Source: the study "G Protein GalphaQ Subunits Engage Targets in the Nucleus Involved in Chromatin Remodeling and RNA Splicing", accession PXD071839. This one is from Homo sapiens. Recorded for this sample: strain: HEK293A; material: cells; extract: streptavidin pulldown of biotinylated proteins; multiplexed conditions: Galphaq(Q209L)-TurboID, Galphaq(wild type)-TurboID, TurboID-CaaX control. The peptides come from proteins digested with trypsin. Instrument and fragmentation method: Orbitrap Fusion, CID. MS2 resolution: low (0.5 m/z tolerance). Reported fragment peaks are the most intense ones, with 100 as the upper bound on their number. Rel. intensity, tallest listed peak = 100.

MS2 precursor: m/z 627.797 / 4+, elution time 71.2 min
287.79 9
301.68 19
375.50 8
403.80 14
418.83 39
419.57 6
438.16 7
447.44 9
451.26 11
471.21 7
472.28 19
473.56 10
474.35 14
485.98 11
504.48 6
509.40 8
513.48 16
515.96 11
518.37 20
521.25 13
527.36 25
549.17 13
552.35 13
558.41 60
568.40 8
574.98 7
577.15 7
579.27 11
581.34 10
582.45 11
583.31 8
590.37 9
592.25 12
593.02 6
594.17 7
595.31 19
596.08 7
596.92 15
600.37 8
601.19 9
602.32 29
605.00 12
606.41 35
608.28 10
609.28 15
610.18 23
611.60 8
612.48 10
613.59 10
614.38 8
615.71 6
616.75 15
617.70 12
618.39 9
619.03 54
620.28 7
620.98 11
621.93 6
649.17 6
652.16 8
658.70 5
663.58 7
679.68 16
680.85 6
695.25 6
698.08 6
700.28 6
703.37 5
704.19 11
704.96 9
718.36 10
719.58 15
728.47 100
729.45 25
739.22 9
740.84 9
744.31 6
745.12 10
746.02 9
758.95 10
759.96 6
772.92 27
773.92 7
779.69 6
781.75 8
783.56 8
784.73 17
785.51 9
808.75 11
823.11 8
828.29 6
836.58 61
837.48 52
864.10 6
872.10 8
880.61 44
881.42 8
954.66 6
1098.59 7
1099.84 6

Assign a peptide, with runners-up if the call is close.
[TMTpro]-C[Carbamidomethyl]HFGSC[Carbamidomethyl]PPC[Carbamidomethyl]HQPC[Carbamidomethyl]QK[TMTpro]
Confidence: 0.99
Runners-up: none found

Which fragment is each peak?
b2++ 301.68, b4++ 403.80, y4++ 418.83, b5++ 447.44, y1 451.26, b6++ 527.36, b11+++ 558.41, y2 579.27, b2 602.32, y9++ 728.47, y3 739.22, b10++ 772.92, y4 836.58, y12++ 880.61

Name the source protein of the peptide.
NF-X1-type zinc finger protein NFXL1 (NFXL1, Q6ZNB6), residues 570 to 584.

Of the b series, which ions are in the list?
b2, b4, b5, b6, b10 and b11.

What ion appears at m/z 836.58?
The ion y4 gives the peak at m/z 836.58; it corresponds to the last 4 residues (PCQK), charge 1+.

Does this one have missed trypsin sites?
Missed sites: 0.